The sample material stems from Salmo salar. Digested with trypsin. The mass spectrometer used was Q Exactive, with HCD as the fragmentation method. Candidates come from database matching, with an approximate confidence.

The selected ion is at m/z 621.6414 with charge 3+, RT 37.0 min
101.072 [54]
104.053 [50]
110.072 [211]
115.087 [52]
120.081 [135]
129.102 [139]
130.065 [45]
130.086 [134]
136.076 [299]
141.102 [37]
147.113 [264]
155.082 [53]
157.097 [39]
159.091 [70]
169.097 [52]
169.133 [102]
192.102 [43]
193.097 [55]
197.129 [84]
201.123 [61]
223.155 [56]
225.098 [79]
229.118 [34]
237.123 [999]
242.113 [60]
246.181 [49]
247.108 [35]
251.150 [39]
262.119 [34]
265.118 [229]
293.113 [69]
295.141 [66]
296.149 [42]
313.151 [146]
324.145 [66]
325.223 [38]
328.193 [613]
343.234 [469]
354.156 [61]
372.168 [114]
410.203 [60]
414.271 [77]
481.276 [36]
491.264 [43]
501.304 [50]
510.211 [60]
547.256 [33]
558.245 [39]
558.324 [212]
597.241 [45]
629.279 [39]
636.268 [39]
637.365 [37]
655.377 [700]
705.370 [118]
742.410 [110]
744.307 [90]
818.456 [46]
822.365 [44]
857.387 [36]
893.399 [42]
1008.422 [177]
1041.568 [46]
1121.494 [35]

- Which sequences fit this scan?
  TYFSHWADLSPGSAPVK [99%]

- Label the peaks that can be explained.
  110.072 [immonium H], 120.081 [immonium F], 129.102 [y_1-18], 130.086 [y_1-17], 136.076 [immonium Y], 141.102 [internal AP-28], 147.113 [y_1], 155.082 [internal PG], 159.091 [immonium W], 169.097 [internal AP], 169.133 [internal PV-28], 197.129 [internal PV], 201.123 [internal LS], 225.098 [internal SH], 229.118 [internal DL], 237.123 [a_2], 242.113 [internal SPG], 246.181 [y_2], 247.108 [b_2-18], 265.118 [b_2], 296.149 [internal HW-28], 313.151 [internal PGSA], 324.145 [internal HW], 325.223 [y_3-18], 328.193 [y_7(2+)], 343.234 [y_3], 354.156 [internal FSH-18], 372.168 [internal FSH], 410.203 [internal PGSAP], 414.271 [y_4], 501.304 [y_5], 510.211 [internal HWAD], 558.245 [internal FSHW], 558.324 [y_6], 637.365 [y_7-18], 655.377 [y_7], 742.410 [y_8], 822.365 [b_6], 893.399 [b_7], 1008.422 [b_8], 1041.568 [y_11]

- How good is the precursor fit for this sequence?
  The mass error is +1.3 ppm, as the calculated m/z is 621.6406.

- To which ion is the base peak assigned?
  The peak at m/z 237.123 is the ion a_2, which here means the first 2 residues (TY), charge 1+, minus CO.

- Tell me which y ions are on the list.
  y1, y2, y3, y4, y5, y6, y7, y8 and y11.